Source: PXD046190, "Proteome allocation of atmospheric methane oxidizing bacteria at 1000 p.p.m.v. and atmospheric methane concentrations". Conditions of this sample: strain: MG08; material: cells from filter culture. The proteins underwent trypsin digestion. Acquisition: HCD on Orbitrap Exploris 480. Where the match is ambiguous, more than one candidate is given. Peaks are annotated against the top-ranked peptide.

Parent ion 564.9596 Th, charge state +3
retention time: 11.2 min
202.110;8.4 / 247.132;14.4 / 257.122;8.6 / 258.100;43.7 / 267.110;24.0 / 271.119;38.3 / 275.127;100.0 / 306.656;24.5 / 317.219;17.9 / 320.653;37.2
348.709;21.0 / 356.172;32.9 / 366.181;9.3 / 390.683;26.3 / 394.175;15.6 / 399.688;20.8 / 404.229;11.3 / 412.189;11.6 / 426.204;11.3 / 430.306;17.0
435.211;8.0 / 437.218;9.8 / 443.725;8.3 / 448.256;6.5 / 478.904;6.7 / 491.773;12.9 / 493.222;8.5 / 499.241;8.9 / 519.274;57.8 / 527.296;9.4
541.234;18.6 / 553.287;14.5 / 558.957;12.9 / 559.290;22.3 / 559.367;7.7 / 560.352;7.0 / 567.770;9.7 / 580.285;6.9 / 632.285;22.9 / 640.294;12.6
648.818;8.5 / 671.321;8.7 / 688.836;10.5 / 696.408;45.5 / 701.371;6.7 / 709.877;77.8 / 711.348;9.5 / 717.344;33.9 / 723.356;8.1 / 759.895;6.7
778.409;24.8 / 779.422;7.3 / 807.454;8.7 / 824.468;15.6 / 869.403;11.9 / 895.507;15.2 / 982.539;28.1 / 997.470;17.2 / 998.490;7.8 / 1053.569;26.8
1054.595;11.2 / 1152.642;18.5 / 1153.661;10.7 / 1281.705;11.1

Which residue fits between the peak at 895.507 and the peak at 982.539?
The residue matching the gap of 87.032 is serine (S), residue mass 87.032.

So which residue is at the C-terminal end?
Lysine [K].

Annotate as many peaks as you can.
y3	317.22
y4	430.31
y6	696.41
y6++	348.71
y7	824.47
y8	895.51
y8++	448.26
y9	982.54
y9++	491.77
y10	1053.57
y10++	527.30
y11	1152.64
y12	1281.71
y13++	709.88
y14++	778.41
y14+++	519.27
b2	275.13
b3	412.19
b4	541.23
b4++	271.12
b5	640.29
b5++	320.65
b6	711.35
b6++	356.17
b7++	399.69
b8	869.40
b8++	435.21
b9	997.47
b9++	499.24
b10++	567.77
b11++	632.29
b12++	688.84
b13++	717.34
y7-NH3	807.45
y7-NH3++	404.23
y13-NH3++	701.37
b3-H2O	394.18
b7-H2O++	390.68
b8-H2O++	426.20
a2	247.13
precursor-H2O+++	558.96
precursor-NH3+++	559.29
internal HE	267.11
internal HEV	366.18
internal HEVA	437.22

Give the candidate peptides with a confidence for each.
  HHHEVASAQHELGLK, very strong, 99%